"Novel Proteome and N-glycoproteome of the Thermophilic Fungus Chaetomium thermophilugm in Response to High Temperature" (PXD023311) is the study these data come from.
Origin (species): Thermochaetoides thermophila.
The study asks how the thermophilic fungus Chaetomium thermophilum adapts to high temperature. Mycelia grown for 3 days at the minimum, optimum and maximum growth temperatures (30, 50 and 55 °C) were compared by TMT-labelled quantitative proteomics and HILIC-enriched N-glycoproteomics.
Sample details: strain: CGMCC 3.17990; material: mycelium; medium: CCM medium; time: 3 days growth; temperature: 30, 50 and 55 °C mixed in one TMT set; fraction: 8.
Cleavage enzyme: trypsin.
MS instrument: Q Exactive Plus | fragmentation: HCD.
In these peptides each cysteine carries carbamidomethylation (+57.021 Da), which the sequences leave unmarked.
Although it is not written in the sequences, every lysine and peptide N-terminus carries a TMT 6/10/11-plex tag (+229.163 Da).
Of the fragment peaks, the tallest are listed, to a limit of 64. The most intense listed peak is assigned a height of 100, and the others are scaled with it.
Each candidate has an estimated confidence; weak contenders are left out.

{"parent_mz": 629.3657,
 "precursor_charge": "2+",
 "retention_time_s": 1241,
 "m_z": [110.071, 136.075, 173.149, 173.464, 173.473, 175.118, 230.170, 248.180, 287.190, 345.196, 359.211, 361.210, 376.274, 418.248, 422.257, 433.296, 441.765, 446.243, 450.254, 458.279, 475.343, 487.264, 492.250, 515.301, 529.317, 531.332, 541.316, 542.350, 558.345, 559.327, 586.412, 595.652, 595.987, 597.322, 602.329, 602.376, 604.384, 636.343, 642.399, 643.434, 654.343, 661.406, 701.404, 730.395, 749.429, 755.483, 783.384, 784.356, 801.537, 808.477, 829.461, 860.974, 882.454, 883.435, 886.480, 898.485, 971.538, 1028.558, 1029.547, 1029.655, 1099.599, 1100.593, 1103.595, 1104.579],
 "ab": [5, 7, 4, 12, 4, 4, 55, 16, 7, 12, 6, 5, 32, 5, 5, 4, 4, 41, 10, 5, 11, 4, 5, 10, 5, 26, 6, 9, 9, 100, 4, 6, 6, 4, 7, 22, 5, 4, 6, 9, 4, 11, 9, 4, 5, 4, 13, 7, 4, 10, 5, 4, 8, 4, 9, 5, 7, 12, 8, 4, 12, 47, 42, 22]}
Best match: GYFGEVK 99%
Calculated monoisotopic mass: 1256.7171 Da
Mass error: -0.2 ppm
Matched intensity: 25%
Bond coverage: 6 of 6
Taxon: Chaetomium thermophilum
Precursor neutral mass: 1256.717 Da
Stretches of unproven order: none
Peak annotations:
376.27,y1 +K
475.34,y2 +V
604.38,y3 +E
661.41,y4 +G
808.48,y5 +F
971.54,y6 +Y
287.19,b1 +G
450.25,b2 +Y
597.32,b3 +F
654.34,b4 +G
783.38,b5 +E
882.45,b6 +V
422.26,a2
136.08,immonium Y
230.17,tag ion